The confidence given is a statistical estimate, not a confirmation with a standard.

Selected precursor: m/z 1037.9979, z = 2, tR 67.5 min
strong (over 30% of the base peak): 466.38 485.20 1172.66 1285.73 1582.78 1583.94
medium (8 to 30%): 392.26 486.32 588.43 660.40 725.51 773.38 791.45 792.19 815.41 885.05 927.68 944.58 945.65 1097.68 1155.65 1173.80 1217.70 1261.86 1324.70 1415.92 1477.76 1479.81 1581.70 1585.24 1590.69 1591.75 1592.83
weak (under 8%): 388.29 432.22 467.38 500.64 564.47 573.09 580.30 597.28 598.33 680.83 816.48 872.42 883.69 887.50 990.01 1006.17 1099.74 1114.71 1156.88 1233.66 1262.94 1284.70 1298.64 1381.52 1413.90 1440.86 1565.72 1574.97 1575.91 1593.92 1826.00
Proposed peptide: YSGWPAEIQVEGC[Carbamidomethyl]IPKGPS 90%
Formula: C93H139N23O29S | Calculated mass: 2073.9830 Da | Mass error: -0.8 ppm | Backbone bonds with an ion: 8 of 18 | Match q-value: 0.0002 | Residues whose order the peaks leave open: Y1-W4, P5-A6, I8-V10, G12-C13, K16-S19
What each peak is:
- 388.29: y4
- 485.20: y5
- 598.33: y6
- 815.41: y8
- 944.58: y9
- 1284.70: y12
- 1413.90: y13
- 1581.70: y15
- 791.45: b7
- 1477.76: b13
- 1590.69: b14
- 580.30: y6-H2O
- 573.09: b5-H2O
- 773.38: b7-H2O
- 887.50: b8-NH3
- 1114.71: b10-NH3
- 466.38: a4
- 486.32: y5 isotope
- 945.65: y9 isotope
- 1591.75: b14 isotope

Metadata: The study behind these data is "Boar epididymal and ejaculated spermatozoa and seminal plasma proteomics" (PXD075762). The analysed material came from Sus scrofa domesticus. Recorded for this sample: strain: Pietrain; material: epididymal spermatozoa; health: mature fertile; fraction: gel band 15; extract: SDS extraction, SDS-PAGE in-gel tryptic digest. Digestion of the proteins employed trypsin. Peptides were fragmented with CID and the spectra were recorded on LTQ Orbitrap Velos. The fragment scans are low resolution (about ±0.5 m/z).